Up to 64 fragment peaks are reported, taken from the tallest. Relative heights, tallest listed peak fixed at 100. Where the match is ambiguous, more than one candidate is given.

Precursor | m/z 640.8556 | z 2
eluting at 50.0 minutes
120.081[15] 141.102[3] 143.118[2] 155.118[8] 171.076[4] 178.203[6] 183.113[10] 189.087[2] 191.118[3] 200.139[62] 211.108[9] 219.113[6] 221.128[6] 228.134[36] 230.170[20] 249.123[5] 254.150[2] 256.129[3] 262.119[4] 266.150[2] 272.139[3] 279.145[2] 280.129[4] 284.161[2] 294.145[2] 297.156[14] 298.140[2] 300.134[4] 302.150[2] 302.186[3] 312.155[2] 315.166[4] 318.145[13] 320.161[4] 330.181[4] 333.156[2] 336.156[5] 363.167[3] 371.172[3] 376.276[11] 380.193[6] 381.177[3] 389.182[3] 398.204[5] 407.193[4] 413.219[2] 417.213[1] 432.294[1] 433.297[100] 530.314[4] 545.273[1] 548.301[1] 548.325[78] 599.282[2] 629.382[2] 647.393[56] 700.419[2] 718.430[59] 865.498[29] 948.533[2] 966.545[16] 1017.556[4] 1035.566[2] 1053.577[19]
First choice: NLSTFAVDGK[+229.1629] - secure
PTMs: a TMT 6/10/11-plex tag on K10
Molecular formula: C54[13C]4H94N13[15N]O18
Calculated monoisotopic mass: 1279.6975 Da
Share of listed intensity explained: 86%
Backbone bonds with an ion: 8 of 9
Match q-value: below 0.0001
Source protein: Glutamine amidotransferase-like class 1 domain-containing protein 3, mitochondrial (Gatd3, Q9D172)
Organism: Mus musculus
Neutral mass: 1279.697 Da
Order not fixed by the main ion series: N1-L2
Annotation: imm(F) at 120.081, internal ST-H2O at 171.076, internal ST at 189.087, internal FA-CO at 191.118, a2 at 200.139, b2-NH3 at 211.108, internal FA at 219.113, internal TF-CO at 221.128, b2 at 228.134, whole tag at 230.170, internal TF at 249.123, b3-H2O at 297.156, b3-NH3 at 298.140, internal TFA-H2O at 302.150, b3 at 315.166, internal STF-H2O at 318.145, internal TFA at 320.161, internal STF at 336.156, y1 at 376.276, b4-H2O at 398.204, internal STFA at 407.193, y2 at 433.297, y3-H2O at 530.314, b5-H2O at 545.273, y3 at 548.325, y4-H2O at 629.382, y4 at 647.393, y5-H2O at 700.419, y5 at 718.430, y6 at 865.498, y7-H2O at 948.533, y7 at 966.545, y8-H2O at 1035.566, y8 at 1053.577

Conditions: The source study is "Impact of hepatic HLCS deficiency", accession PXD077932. Sample source (organism): Mus musculus. Recorded for this sample: run type: fraction series; material: liver; genotype: Hlcs floxed; time: 24 h fasted; tmt mix: eGFP-injected control and iCre-injected Hlcs liver knockout; fraction: 17. Proteolysis: trypsin. These are HCD spectra acquired on Orbitrap Fusion Lumos.